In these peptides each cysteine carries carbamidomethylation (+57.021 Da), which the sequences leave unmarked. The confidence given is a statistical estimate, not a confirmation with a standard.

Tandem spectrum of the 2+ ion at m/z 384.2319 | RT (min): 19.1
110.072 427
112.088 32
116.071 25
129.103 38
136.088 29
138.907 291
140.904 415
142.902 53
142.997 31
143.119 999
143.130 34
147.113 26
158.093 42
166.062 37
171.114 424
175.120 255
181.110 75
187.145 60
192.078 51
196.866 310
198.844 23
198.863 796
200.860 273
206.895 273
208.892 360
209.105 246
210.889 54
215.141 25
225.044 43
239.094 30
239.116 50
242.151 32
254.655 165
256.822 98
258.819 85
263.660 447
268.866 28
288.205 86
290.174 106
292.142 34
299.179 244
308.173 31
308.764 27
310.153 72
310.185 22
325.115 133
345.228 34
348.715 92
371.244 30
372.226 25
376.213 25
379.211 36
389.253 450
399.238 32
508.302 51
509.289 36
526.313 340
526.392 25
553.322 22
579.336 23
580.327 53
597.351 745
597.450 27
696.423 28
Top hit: AVAHTIR - very high
Theoretical neutral mass: 766.4450 Da | Matched intensity: 61% | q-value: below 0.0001 | Protein: Succinate dehydrogenase [ubiquinone] flavoprotein subunit, mitochondrial (SDH12, Q5A1E8) | Location: 460-466 | Protein's organism: Candida albicans | Precursor neutral mass: 766.449 Da
Peak identities:
143.119	a2
597.351	y5
389.253	y3
263.660	y4(2+)
110.072	Imm-H
171.114	b2
526.313	y4
175.120	y1
209.105	int AH
299.179	y5(2+)
254.655	y4-18(2+)
290.174	y5-18(2+)
348.715	y6(2+)
288.205	y2
181.110	int AH-28
310.153	int AHT
187.145	int TI-28
580.327	y5-17
508.302	y4-18
239.116	int HT
158.093	y1-17
379.211	b4
509.289	y4-17
292.142	int AHT-18
242.151	b3
112.088	Imm-R-17
308.173	int VAH
371.244	y3-18
696.423	y6
372.226	y3-17
215.141	int TI
579.336	y5-18

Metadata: Sample from Candida albicans. The study examines how loss of the main mitochondrial RNA-degrading complex (mtEXO) changes the mitochondrial proteome of Candida albicans. Proteins from mitochondria isolated from mutant and control strains were compared by LC-MS/MS. Sample details: material: isolated mitochondria; extract: FASP trypsin digest. The digestion used trypsin. The instrument was LTQ Orbitrap Elite, and the fragmentation method was HCD.